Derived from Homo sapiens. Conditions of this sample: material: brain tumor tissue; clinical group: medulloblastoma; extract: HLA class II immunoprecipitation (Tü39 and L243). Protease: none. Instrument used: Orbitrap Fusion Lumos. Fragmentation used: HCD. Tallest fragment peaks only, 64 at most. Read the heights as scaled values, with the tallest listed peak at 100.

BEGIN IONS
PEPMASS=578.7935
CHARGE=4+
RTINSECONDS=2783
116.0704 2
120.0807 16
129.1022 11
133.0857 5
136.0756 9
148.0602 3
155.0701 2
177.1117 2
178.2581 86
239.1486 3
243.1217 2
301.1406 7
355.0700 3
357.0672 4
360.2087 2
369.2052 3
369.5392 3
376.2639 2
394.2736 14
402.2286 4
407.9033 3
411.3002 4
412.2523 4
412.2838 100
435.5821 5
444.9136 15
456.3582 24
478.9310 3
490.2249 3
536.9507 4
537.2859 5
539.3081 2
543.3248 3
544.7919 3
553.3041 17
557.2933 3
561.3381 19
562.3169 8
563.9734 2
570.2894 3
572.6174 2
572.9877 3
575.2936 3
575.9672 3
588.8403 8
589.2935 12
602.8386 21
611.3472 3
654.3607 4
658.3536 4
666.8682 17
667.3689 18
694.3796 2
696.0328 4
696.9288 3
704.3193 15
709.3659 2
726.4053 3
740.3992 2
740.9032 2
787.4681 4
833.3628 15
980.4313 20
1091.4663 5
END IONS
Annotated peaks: 120.08 -> imm F; 136.08 -> imm Y; 148.06 -> y1+; 369.21 -> b9+++; 369.54 -> b9+++ M+1; 402.23 -> b10+++; 444.91 -> b11+++; 490.22 -> y4+; 536.95 -> b13+++; 537.29 -> b13+++ M+1; 544.79 -> b9-NH3++; 553.30 -> b9++; 575.29 -> b14+++; 589.29 -> y5+; 602.84 -> b10++; 658.35 -> b11-NH3++; 666.87 -> b11++; 667.37 -> b11++ M+1; 704.32 -> y6+; 740.40 -> b12++; 740.90 -> b12++ M+1; 833.36 -> y7+; 980.43 -> y8+; 1091.47 -> y9-NH3+
Rank 1: TRRPRGFAYVQFEDVRDAE
Conf.: probable, 90%
Runners-up: none in contention
Modifications: none | Elemental formula: C101H154N32O31 | Calculated mass: 2311.1458 Da | Mass error: -0.4 ppm | Explained intensity: 37% | Bonds covered: 8 of 18 | Observed mass: 2311.145 Da